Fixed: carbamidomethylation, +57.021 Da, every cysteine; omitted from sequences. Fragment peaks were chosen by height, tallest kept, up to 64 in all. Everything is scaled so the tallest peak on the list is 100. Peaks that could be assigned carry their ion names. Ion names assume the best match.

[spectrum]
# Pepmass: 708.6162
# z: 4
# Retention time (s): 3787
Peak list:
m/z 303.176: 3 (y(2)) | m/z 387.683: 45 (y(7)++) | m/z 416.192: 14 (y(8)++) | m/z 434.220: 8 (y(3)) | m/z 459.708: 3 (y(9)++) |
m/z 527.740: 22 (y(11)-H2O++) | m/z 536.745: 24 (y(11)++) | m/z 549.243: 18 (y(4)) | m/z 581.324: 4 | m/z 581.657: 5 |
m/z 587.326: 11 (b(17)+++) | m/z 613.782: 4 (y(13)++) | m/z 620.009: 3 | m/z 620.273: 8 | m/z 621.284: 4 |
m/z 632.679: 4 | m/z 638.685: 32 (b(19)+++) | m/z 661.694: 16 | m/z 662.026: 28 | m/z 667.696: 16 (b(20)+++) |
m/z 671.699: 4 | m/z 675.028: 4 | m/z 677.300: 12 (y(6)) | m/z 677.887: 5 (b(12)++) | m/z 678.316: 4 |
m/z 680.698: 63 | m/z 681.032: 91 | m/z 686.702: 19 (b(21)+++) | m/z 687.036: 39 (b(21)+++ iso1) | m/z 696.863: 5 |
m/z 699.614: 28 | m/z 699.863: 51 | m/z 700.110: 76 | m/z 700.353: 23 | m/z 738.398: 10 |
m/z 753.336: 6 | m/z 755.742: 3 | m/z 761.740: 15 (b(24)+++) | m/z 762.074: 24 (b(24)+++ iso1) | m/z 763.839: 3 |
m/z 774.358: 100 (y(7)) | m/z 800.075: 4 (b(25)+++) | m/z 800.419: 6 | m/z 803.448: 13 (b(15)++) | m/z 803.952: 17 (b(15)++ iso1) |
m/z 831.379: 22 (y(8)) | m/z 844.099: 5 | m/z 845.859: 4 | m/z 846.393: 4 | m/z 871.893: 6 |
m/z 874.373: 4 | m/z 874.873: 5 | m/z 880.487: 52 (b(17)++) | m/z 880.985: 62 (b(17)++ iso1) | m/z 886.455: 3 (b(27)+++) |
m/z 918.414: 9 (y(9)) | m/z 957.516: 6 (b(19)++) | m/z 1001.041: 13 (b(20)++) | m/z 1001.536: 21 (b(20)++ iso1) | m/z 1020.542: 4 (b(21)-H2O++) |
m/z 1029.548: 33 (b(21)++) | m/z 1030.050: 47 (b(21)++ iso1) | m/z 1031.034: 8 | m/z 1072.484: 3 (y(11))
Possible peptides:
  LAEQQPLLRHPAPPGPGPGSGPGADMQR	probable
Mods: none | Formula: C122H195N39O37S | Calculated mass: 2830.4297 Da | Explained intensity: 60% | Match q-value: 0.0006 | Species: Mus musculus

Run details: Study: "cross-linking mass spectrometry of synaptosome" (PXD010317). Sample organism: Mus musculus. Experimental condition: run type: fraction series; strain: C57BL/6; material: cerebellum; extract: synaptosome fraction; treatment: DSSO cross-linking; fraction: SCX fraction 17. For digestion, trypsin was used. Fragmentation: CID; instrument: LTQ Orbitrap Elite.